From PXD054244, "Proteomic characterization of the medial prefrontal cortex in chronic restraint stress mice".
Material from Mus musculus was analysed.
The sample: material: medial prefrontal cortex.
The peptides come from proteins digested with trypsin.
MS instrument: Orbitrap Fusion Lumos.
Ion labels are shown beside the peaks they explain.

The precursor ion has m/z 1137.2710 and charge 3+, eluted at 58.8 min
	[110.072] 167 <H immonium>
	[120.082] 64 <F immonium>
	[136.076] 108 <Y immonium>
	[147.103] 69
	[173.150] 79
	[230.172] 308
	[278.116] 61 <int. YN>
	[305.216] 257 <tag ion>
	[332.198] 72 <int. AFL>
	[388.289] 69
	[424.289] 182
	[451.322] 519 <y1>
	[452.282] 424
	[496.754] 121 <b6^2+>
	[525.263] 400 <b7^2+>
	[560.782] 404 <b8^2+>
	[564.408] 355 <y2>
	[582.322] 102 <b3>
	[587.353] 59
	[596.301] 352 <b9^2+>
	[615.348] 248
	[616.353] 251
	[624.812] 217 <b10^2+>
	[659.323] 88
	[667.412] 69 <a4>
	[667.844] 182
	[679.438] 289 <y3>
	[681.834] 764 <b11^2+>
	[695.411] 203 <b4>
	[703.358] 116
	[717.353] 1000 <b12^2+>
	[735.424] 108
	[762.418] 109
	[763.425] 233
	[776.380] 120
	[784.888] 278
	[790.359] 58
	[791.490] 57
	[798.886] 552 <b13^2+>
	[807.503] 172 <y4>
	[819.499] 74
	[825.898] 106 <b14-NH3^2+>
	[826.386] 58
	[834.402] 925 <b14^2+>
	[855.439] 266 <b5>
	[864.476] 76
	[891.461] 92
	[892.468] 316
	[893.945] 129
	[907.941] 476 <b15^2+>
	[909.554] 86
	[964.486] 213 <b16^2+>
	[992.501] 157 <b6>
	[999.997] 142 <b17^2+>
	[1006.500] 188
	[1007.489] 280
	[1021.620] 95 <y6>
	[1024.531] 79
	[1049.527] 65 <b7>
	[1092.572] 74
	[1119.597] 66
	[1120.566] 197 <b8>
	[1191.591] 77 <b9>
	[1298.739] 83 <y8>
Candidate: (tmtpro)-GYGLC(cam)HGAAGNAYAFLALYNLTQDLK(tmtpro)
Confidence in the match: 0.99
Chemical formula: C143[13C]14H239N35[15N]4O43S
Error: +3.7 ppm
Bonds covered: 21 of 25
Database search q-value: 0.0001
Taxon: Mus musculus
Neutral mass: 3408.791 Da
Order not fixed by the main ion series: G1-G3, Y19-N20, L21-T22